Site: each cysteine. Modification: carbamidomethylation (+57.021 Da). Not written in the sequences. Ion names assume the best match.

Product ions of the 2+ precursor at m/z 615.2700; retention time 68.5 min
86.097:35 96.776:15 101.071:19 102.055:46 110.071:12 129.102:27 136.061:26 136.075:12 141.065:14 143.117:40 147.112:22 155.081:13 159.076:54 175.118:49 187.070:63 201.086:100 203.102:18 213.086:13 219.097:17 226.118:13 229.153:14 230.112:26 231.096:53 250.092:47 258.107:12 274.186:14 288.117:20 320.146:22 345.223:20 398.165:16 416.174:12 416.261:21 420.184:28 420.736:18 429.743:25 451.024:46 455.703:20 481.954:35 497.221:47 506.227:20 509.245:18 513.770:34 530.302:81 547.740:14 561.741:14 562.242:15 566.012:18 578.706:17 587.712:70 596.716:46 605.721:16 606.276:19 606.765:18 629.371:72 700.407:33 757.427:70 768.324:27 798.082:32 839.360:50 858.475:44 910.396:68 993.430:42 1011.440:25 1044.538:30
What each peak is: y2+ 219.097 | y3+ 320.146 | b5+ 509.245 | b8+ 768.324 | b9+ 839.360 | b9++ 420.184 | b10+ 910.396 | b10++ 455.703 | b11+ 1011.440 | b11++ 506.227 | y2-H2O+ 201.086 | b11-H2O+ 993.430 | b11-H2O++ 497.221 | b12-H2O++ 561.741 | int DAA 258.107 | imm. L/I 86.097 | imm. E 102.055 | imm. H 110.071 | b12-H2O++ iso1 562.242
Peptide: SNHGLSGDAATEA
Confidence: likely
Other candidates: none in contention
Observed mass: 1228.525 Da

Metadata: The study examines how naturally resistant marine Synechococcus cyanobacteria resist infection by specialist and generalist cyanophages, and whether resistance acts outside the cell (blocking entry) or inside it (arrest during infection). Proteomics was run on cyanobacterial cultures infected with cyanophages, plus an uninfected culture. Experimental condition: organism: Synechococcus; treatment: cyanophage infection. Digestion protease: trypsin. Data were collected with HCD fragmentation on Q Exactive.